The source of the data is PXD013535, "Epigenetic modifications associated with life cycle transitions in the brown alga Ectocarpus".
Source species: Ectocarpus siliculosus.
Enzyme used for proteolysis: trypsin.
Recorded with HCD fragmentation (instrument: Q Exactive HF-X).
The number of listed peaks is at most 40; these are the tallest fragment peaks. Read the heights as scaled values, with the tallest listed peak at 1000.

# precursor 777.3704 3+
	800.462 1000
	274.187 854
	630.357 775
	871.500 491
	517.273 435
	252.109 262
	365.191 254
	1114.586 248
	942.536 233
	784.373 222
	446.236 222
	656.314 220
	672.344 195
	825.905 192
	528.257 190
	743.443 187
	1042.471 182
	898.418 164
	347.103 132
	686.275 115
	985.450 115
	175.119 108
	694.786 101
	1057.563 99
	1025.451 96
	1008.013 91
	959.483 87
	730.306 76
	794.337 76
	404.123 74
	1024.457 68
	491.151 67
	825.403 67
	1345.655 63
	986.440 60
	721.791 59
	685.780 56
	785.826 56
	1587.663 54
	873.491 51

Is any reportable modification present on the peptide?
Yes, the peptide has propionamide on C10.

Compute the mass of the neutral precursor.
In daltons, 2329.089, from (m/z − 1.00728) × 3.

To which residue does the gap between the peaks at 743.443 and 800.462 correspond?
Gap 57.019: glycine (G), residue mass 57.021.

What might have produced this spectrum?
1. NHIYQQNSGC(+71.04)GDAAGIIAGDVR, 0.90

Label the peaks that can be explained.
800.462 y8+
274.187 y2+
630.357 y6+
871.500 y9+
517.273 y5+
252.109 b2+
365.191 b3+
1114.586 y12+
942.536 y10+
784.373 b6+
446.236 y4+
656.314 b5+
528.257 b4+
743.443 y7+
1042.471 b9+
898.418 b7+
347.103 int C(+71.04)GD
686.275 b12-NH3++
985.450 b8+
175.119 y1+
694.786 b12++
1057.563 y11+
1025.451 b9-NH3+
730.306 b13++
794.337 b15++
404.123 int GC(+71.04)GD
1024.457 b9-H2O+
1345.655 y14+
721.791 b13-NH3++
685.780 b12-H2O++
785.826 b15-NH3++
1587.663 b15+

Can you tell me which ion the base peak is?
Ion: y8+. m/z: 800.462. Corresponds to the last 8 residues (GIIAGDVR), charge 1+.

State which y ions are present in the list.
y1, y2, y4, y5, y6, y7, y8, y9, y10, y11, y12 and y14.

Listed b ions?
b2, b3, b4, b5, b6, b7, b8, b9, b12, b13 and b15.